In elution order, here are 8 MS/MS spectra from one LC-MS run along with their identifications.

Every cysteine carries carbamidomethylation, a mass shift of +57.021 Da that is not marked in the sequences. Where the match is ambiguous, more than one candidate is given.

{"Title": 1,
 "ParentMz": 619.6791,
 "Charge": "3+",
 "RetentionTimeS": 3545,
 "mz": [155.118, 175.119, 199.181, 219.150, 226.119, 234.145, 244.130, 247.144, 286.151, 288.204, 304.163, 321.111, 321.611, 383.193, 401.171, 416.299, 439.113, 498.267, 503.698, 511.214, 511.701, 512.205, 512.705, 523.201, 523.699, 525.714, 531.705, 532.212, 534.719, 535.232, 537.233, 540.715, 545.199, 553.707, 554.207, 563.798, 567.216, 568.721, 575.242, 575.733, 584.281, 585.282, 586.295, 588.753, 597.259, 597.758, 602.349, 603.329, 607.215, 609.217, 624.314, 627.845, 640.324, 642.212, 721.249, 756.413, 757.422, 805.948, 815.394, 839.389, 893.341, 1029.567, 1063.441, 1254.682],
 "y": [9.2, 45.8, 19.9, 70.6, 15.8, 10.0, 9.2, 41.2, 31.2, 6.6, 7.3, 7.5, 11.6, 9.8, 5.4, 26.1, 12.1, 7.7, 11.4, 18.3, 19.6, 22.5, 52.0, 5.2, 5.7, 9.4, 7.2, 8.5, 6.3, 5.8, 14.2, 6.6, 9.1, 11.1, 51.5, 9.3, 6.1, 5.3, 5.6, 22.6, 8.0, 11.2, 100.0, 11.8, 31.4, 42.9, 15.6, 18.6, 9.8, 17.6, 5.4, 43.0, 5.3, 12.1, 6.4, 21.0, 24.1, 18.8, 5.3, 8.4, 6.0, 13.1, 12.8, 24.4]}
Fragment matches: y3 +LRK (416.299), y6 +PED (757.422), y9 +GSK (1029.567), y11 +PQ (1254.682), y11^2+ (627.845), y14^2+ +GSL (756.413), y15^2+ +V (805.948), b2 +VF (247.144), a2 (219.150), int VGS-18 (226.119), int VGS (244.130), int PQGSK (498.267)
Putative peptide: VFVGSLPQGSKPEDLRK [0.90]
Calculated mass: 1856.0156 Da | Error: -0.1 ppm | Backbone bonds with an ion: 6 of 16

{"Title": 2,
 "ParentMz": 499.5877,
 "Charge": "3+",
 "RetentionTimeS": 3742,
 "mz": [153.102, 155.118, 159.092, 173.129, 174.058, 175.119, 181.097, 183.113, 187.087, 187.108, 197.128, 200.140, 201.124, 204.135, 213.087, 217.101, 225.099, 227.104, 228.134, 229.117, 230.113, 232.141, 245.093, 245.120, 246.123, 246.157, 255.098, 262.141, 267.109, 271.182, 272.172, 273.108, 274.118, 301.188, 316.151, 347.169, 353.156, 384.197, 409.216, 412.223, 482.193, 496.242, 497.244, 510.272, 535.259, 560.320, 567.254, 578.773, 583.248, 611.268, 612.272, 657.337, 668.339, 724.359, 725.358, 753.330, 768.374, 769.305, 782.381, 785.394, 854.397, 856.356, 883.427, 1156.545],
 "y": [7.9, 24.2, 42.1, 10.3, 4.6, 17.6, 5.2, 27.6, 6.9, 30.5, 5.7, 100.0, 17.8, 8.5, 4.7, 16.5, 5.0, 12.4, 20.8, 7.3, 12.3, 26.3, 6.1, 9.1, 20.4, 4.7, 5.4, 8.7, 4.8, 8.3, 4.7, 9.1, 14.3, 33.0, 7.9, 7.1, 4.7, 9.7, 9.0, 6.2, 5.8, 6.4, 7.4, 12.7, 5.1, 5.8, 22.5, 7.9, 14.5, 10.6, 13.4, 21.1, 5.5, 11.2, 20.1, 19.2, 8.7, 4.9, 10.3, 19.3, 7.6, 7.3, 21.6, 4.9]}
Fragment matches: y2 +GK (204.135), y3 +P (301.188), y6 +THE (668.339), y7 +N (782.381), y8 +T (883.427), y9^2+ +W (535.259), y10 +S (1156.545), y10^2+ (578.773), b2 +NI (228.134), y2-17 (187.108), y4-18 (412.223), a2 (200.140), int NTH (353.156), imm. W (159.092)
Putative peptide: NIISWTNTHEPGK [0.99]
Calculated mass: 1495.7419 Da | Error: -0.4 ppm | Backbone bonds with an ion: 8 of 12

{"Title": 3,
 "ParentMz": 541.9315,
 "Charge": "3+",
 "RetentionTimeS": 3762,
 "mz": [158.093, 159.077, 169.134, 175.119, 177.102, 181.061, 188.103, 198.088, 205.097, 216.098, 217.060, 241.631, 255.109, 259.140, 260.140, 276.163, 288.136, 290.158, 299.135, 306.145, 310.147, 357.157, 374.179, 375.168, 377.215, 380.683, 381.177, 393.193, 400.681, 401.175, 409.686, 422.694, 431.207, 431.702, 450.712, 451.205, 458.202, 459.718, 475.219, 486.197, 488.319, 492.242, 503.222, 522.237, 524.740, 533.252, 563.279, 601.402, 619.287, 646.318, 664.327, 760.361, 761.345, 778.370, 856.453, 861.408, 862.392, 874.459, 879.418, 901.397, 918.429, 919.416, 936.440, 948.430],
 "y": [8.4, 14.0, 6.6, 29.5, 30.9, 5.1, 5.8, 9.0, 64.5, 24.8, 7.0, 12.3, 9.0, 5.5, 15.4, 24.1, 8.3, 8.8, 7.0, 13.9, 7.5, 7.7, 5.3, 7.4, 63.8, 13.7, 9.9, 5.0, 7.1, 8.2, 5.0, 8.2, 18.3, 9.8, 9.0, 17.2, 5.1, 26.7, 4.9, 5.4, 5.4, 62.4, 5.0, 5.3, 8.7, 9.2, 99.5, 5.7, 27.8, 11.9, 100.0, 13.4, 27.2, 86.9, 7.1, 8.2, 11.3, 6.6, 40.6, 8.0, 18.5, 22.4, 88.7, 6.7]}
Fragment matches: y1 +R (175.119), y3 +SM (393.193), y4 +E (522.237), y5 +P (619.287), y5^2+ (310.147), y8 +PTM (948.430), b4^2+ (241.631), b5^2+ +P (290.158), b8 +PPT (874.459), y1-17 (158.093), b8-18 (856.453)
Putative peptide: MPRPPPPTMPESMR [0.90]
Calculated mass: 1622.7731 Da | Error: -0.3 ppm | Backbone bonds with an ion: 8 of 13

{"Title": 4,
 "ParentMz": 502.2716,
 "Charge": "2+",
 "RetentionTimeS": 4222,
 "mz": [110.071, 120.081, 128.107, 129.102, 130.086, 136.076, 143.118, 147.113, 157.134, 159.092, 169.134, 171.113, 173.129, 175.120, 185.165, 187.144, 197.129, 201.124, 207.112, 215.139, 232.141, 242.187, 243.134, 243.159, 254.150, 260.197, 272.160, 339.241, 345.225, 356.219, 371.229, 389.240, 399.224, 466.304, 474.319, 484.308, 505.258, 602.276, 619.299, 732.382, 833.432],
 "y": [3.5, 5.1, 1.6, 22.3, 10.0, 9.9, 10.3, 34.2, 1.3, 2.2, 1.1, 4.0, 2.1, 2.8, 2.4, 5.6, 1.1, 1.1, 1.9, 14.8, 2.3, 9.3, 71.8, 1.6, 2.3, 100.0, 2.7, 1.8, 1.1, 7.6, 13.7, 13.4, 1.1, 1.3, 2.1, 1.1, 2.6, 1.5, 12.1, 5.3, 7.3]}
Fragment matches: y1 +R (175.120), y2 +G (232.141), y3 +L (345.225), y4 +C (505.258), y5 +N (619.299), y6 +L (732.382), y7 +T (833.432), b2 +GL (171.113), b3 +T (272.160), y5-17 (602.276), b3-18 (254.150), a2 (143.118)
Putative peptide: GLTLNCLGR [0.90]
Calculated mass: 1002.5280 Da | Error: +0.6 ppm | Backbone bonds with an ion: 7 of 8

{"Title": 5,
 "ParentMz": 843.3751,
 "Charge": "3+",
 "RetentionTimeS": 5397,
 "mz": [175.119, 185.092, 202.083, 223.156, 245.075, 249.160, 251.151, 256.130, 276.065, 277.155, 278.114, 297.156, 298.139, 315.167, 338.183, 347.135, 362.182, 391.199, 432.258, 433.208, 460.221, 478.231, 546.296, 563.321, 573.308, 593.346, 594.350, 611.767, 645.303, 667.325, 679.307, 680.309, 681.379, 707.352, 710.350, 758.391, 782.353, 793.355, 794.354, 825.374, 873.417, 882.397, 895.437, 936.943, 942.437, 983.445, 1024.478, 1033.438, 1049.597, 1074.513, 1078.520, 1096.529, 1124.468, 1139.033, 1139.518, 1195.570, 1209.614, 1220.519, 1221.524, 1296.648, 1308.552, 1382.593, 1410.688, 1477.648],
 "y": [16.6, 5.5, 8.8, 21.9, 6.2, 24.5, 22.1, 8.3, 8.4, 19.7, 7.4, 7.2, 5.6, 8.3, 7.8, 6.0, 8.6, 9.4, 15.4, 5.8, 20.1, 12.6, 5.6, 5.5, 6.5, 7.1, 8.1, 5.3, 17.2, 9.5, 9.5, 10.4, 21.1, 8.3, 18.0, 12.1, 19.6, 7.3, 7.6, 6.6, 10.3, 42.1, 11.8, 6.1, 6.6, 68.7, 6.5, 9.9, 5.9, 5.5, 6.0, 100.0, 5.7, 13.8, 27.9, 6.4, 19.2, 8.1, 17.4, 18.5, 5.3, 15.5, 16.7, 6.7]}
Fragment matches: y5 (667.325), y6 +D (782.353), y7 +I (895.437), y8 +E (1024.478), y9 +D (1139.518), y12 +GGE (1382.593), b5 (645.303), b6 +I (758.391), b7 +D (873.417), b8 +C (1033.438), y11-17 (1308.552)
Putative peptide: KCDQIIDCLGGEDEIDCNFVK [0.99]
Calculated mass: 2527.1029 Da | Error: +0.2 ppm | Backbone bonds with an ion: 10 of 20
Further peaks fit a co-eluting peptide: LYNSILTGDYDSAVR (2+, m/z 843.92): y1 (175.119), b2 (277.155), b3 (391.199), y4 (432.258), b4 (478.231), y6 (710.350), y7 (825.374), y8 (882.397), y9 (983.445), y10 (1096.529), y11 (1209.614), y12 (1296.648), y13 (1410.688)

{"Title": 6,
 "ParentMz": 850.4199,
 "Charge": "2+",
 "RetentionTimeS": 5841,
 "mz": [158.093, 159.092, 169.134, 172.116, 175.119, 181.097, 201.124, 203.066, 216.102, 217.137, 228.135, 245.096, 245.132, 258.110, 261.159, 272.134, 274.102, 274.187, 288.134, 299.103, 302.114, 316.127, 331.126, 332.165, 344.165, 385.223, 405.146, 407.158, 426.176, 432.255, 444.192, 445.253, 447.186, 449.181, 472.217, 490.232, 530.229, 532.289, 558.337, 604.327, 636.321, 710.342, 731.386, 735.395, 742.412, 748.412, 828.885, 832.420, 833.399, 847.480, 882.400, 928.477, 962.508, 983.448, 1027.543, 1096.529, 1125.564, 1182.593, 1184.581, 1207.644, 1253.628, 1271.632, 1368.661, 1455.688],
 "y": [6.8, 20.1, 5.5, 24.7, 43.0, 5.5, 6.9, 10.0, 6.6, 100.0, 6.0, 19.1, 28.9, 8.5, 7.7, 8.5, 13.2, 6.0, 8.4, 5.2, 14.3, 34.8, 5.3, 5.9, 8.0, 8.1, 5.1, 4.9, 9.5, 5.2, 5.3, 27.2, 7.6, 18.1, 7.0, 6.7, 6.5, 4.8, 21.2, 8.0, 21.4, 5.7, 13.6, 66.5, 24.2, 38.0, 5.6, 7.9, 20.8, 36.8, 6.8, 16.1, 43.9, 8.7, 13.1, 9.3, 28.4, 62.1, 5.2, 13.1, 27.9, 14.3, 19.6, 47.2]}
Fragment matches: y7 (742.412), y9 +GE (928.477), y10 +V (1027.543), y12 +PM[+15.9949] (1271.632), y12^2+ (636.321), b2 +WE (316.127), b12 (1368.661), y2-17 (201.124), y4-18 (385.223), y12-64 (1207.644), y12-18 (1253.628), a2 (288.134), imm. W (159.092)
Putative peptide: WEIPM[+15.9949]VGEPELANAK [0.90]
Calculated mass: 1698.8287 Da | Error: -2.0 ppm | Backbone bonds with an ion: 6 of 14

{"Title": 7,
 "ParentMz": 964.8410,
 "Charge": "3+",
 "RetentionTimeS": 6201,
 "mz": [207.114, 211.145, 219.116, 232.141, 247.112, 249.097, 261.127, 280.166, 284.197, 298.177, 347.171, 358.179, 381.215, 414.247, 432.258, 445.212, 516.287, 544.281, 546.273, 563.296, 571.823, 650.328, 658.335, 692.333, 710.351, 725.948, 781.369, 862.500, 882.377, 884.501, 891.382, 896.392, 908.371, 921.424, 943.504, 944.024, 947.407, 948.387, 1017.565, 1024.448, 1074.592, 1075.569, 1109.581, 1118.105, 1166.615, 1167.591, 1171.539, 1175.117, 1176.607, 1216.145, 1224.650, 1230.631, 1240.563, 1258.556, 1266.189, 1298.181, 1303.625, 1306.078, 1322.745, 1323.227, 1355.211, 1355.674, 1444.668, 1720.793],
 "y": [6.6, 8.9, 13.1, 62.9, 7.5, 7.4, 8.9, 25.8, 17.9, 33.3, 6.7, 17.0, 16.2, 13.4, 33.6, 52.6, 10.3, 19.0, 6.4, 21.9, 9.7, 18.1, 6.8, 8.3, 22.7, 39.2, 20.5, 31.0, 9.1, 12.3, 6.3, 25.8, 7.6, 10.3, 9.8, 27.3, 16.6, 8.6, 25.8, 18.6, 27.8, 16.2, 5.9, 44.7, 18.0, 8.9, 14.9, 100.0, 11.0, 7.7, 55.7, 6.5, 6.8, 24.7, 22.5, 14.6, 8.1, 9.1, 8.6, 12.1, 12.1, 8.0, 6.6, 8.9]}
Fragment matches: y8 (884.501), y13^2+ (725.948), y16^2+ +GTD (862.500), y17^2+ +Y (944.024), y18^2+ +F (1017.565), y19^2+ +N (1074.592), y20^2+ +S (1118.105), y21^2+ +N (1175.117), y23^2+ +M[+15.9949]V (1298.181), b3 +SPL (298.177), b4 +M[+15.9949] (445.212), b5 +V (544.281), b6 +N (658.335), b22^2+ (1224.650), y20-17^2+ (1109.581), y21-17^2+ (1166.615), y22-17^2+ (1216.145), b3-18 (280.166), b4-64 (381.215), a5 (516.287), int PL (211.145), int M[+15.9949]V-28 (219.116), int M[+15.9949]V (247.112), int LM[+15.9949] (261.127), int PLM[+15.9949] (358.179)
Putative peptide: SPLM[+15.9949]VNSNFYGTDAILLRPTQIQAAR [0.90]
Calculated mass: 2891.4964 Da | Error: +1.7 ppm | Backbone bonds with an ion: 11 of 25

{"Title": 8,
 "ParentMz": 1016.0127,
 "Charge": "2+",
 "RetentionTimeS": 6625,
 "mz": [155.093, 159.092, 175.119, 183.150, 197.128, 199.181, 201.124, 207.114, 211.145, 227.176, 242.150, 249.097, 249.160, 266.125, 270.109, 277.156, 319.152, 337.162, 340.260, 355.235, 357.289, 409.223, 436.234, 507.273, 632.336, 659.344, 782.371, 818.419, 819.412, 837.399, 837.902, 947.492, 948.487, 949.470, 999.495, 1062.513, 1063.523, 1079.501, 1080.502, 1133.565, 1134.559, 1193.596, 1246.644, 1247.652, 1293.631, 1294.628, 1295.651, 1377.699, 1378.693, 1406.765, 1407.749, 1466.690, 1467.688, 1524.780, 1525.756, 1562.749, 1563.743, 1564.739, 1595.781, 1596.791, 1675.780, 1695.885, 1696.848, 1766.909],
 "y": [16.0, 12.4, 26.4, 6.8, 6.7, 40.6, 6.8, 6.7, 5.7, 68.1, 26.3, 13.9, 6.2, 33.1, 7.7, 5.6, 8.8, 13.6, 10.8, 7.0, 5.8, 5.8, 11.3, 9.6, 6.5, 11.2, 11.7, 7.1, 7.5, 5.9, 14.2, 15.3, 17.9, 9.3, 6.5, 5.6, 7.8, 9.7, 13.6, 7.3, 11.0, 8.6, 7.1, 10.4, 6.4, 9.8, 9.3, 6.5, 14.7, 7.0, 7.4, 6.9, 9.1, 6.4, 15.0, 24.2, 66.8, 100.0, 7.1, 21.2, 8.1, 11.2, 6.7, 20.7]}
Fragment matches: y1 +R (175.119), y6 (632.336), y9 +MAI (947.492), y10 +D (1062.513), y11 +A (1133.565), y12 +L (1246.644), y13 +M (1377.699), y14 +F (1524.780), y15 +A (1595.781), b2 +HQ (266.125), b3 +A (337.162), b4 +V (436.234), b5 +A (507.273), b2-17 (249.097), b3-18 (319.152), y9 13C (948.487), y12 13C (1247.652)
Putative peptide: HQAVAFMLADMAIGVETAR [0.99]
Calculated mass: 2030.0078 Da | Error: +1.5 ppm | Backbone bonds with an ion: 11 of 18

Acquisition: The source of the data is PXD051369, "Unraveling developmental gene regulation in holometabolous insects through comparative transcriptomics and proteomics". The sample was sourced from Bombyx mori. Conditions of this sample: material: whole animal; time: egg, freshly laid (white); stage: egg. Protease: trypsin. MS/MS on Orbitrap Exploris 480, fragmentation by HCD.